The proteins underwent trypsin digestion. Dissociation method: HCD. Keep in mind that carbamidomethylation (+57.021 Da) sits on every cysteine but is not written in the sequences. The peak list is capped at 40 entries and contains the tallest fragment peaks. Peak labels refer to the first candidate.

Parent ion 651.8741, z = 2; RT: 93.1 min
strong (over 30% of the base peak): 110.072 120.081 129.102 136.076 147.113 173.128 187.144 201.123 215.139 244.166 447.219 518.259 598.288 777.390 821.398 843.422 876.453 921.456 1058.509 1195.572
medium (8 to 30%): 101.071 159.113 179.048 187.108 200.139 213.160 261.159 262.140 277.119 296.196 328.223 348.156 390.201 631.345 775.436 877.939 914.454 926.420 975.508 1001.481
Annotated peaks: 147.11 [y1 +K]; 777.39 [y7]; 876.45 [y8 +V]; 215.14 [b2 +TL]; 328.22 [b3 +I]; 129.10 [y1-H2O]; 187.14 [a2]; 296.20 [internal-VVP]; 101.07 [imm(Q)]; 120.08 [imm(F)]
Call: TLIVVPFNQGSK - 85%
Theoretical neutral mass: 1301.7343 Da
Precursor error: -0.5 ppm
Matched intensity: 29%
Bonds covered: 5 of 11
Observed mass: 1301.734 Da
Peptide ends: one end was not made by the enzyme